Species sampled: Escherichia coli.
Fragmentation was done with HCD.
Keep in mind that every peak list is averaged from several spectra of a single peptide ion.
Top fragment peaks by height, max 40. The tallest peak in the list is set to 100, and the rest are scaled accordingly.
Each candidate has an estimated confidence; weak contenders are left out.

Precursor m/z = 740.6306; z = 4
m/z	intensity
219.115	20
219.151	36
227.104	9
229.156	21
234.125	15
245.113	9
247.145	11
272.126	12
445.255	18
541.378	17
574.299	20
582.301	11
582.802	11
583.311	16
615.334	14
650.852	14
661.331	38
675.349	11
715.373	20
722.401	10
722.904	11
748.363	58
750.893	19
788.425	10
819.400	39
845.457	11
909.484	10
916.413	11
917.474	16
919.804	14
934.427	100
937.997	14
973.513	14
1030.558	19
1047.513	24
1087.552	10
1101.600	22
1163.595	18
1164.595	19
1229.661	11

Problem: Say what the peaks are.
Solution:
b2: 219.115
int. AEA: 272.126
y4: 445.255
y5: 574.299
b11(2+): 615.334
b12(2+): 650.852
y6: 661.331
b13(2+): 715.373
y7: 748.363
b14(2+): 750.893
y8: 819.400
y9-18: 916.413
b8: 917.474
y9: 934.427
b9: 1030.558
y10: 1047.513
b10: 1101.600
b11: 1229.661

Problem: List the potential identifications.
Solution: AFLNDKLDLAQAEAIADLIDASSEQAAR 99%

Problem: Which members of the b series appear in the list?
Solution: b2, b8, b9, b10, b11, b12, b13 and b14.

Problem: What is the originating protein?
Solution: tRNA modification GTPase MnmE (mnmE, P25522), residues 115 to 142.